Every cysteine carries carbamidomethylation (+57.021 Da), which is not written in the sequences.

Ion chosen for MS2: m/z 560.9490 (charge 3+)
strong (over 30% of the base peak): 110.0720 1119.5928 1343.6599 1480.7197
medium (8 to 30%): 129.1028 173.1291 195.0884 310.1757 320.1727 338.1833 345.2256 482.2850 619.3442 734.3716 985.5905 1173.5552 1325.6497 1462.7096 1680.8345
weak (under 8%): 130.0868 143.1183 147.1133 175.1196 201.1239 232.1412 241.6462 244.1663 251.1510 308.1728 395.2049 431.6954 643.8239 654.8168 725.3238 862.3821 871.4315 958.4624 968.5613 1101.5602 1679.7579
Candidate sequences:
  SLHGLSQSHDHHIGR, probability 99%
PTMs: none
Calculated monoisotopic mass: 1679.8240 Da
Error: +0.7 ppm
Bond coverage: 12 of 14
Residues the ladder does not order: S1-L2, S6-Q7
Assigned peaks: 175.1196 (y1) | 232.1412 (y2) | 345.2256 (y3) | 482.2850 (y4) | 241.6462 (y4^2) | 619.3442 (y5) | 310.1757 (y5^2) | 734.3716 (y6) | 871.4315 (y7) | 958.4624 (y8) | 1173.5552 (y10) | 643.8239 (y11^2) | 1343.6599 (y12) | 1480.7197 (y13) | 201.1239 (b2) | 338.1833 (b3) | 395.2049 (b4) | 1325.6497 (y12-H2O) | 1462.7096 (y13-H2O) | 320.1727 (b3-H2O) | 173.1291 (a2) | 1680.8345 (prec) | 195.0884 (internal-HG) | 251.1510 (internal-LH) | 308.1728 (internal-LHG) | 110.0720 (imm(H))

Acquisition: Sample: Mus musculus. The sample was digested using trypsin. Measured on Q Exactive HF. Fragments with a clear isotope pattern were recalculated as singly charged ions.